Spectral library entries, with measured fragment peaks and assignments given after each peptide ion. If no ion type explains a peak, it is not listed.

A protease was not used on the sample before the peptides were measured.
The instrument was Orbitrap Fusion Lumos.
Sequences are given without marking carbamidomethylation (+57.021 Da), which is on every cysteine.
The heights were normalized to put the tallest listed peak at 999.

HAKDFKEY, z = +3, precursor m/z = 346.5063
{102.055, 60} (E immonium),{110.071, 873} (H immonium),{120.080, 212} (F immonium),{136.075, 999} (Y immonium),{181.108, 263} (a2),{182.081, 191} (y1),{200.139, 48} (internal AK),{209.103, 486} (b2)
{217.610, 84} (b4-H2O(2+)),{276.170, 116} (internal FK),{293.111, 58} (y2-H2O),{315.165, 70} (internal AKD),{337.197, 31} (b3),{387.202, 29} (internal FKE-H2O),{391.197, 44} (internal KDF),{405.212, 59} (internal FKE)
{434.214, 87} (b4-H2O),{439.216, 66} (y3),{452.223, 272} (b4),{519.294, 28} (internal KDFK),{520.236, 61} (internal DFKE),{571.297, 291} (a5),{599.292, 79} (b5),{727.384, 160} (b6)
{828.433, 55} (a7),{838.417, 52} (b7-H2O),{856.428, 44} (b7)
Posterior probability: 0.99

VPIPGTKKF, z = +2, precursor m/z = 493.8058
{120.080, 26} (F immonium),{166.085, 11} (y1),{169.133, 84} (a2),{183.149, 144} (internal PI-CO),{197.128, 195} (b2),{211.143, 82} (internal PI),{230.149, 17} (internal TK),{256.128, 22} (internal PGT)
{257.196, 14} (internal KK),{294.179, 19} (y2),{310.211, 44} (b3),{384.222, 76} (internal PGTK),{395.742, 11} (y7(2+)),{512.317, 136} (internal PGTKK),{580.344, 22} (y5),{659.383, 34} (y6-H2O)
{677.395, 999} (y6),{790.480, 139} (y7),{887.531, 236} (y8)
Posterior probability: 0.99

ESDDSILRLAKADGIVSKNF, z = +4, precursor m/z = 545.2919
{102.055, 84} (a1),{120.081, 193} (F immonium),{166.086, 107} (y1),{189.087, 79} (a2),{199.071, 232} (b2-H2O),{199.180, 117} (internal IL-CO),{203.066, 79} (internal SD),{216.134, 270} (internal SK)
{227.175, 106} (internal IL),{263.102, 127} (y2-NH3),{280.128, 219} (y2),{372.187, 107} (internal KADG),{408.223, 137} (y3),{429.125, 78} (b4-H2O),{429.244, 78} (internal VSKN),{495.255, 550} (y4)
{516.155, 182} (b5-H2O),{577.296, 87} (y5-NH3),{594.323, 547} (y5),{764.426, 139} (y7),{1082.547, 463} (b10-H2O),{1396.707, 111} (b13-H2O),{1418.806, 89} (y13),{1453.728, 200} (b14-H2O)
{1531.891, 335} (y14),{1644.979, 306} (y15),{1713.982, 110} (y16-H2O),{1732.006, 738} (y16),{1829.015, 341} (y17-H2O),{1847.033, 723} (y17),{1944.043, 467} (y18-H2O),{1962.059, 999} (y18)
{2031.088, 141} (y19-H2O),{2049.092, 447} (y19)
Posterior probability: 0.99